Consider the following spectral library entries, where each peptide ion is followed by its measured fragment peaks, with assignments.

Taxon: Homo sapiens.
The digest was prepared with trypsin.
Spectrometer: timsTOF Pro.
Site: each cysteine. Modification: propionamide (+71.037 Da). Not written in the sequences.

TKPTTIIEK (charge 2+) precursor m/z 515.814
801.473  999 "y7"
790.395  235
395.230  196
704.420  159 "y6"
674.364  158
413.238  153
661.354  137
511.298  129
603.374  129 "y5"
902.474  128
389.240  128 "y3"
526.327  121 "int. PTTII"
502.325  118 "y4"
773.433  117
655.373  111 "int. PTTIIE"
459.757  101
385.246  99
587.228  91
787.333  88
401.242  83 "y7^2"
772.388  81
760.352  80
276.158  78 "y2"
300.154  74 "int. PTT"
546.331  71
442.740  65
387.223  60
529.246  58
507.268  56
230.153  56 "b2"
244.168  53
465.289  51 "y8^2"
643.287  51
784.463  50 "y7-NH3"
769.330  49
282.143  48
783.463  46 "y7-H2O"
506.739  45
374.242  44
301.134  44
498.336  44
542.280  43
771.340  43
741.375  41
511.282  40 "b5-H2O"
759.355  40
788.352  39
819.352  39
662.344  38
571.270  38
376.222  37
498.256  37
759.330  37
495.280  36
904.468  36
373.176  35
503.266  35
637.369  35
240.136  35
757.457  34
400.213  33
886.453  31
460.251  31
542.291  31
How sure: 99%

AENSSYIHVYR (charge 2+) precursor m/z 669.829
574.310  999 "y4"
761.345  725
832.382  548
687.395  537 "y5"
850.455  519 "y6"
969.439  507
569.787  277 "y9^2"
437.252  266 "y3"
937.474  249 "y7"
485.726  202
940.496  194
1068.498  191
485.227  179
584.291  171
506.309  156
535.260  153
633.826  147
512.765  144 "y8^2"
1025.527  141
345.228  132
661.811  130
555.282  124
1139.562  119
239.139  112
869.454  112
1138.577  109 "y9"
1024.506  109
384.147  108 "b4-H2O"
552.764  98
271.187  96
651.823  95
578.348  94
560.787  91 "y9-H2O^2"
970.420  90
338.181  89 "y2"
460.251  86 "y7-H2O^2"
478.306  83
270.183  82
453.173  82
557.284  80 "y4-NH3"
1024.527  80 "y8"
1002.468  77
469.241  77 "y7^2"
243.096  75
643.305  75
616.332  74
640.788  73
906.475  72
590.215  71
616.786  71
834.395  69
606.251  67
575.762  65
631.286  64
951.417  64
634.806  63
308.170  63
616.241  63
517.761  62
401.208  62
499.269  62
647.278  62
418.136  61
667.305  61
How sure: 99%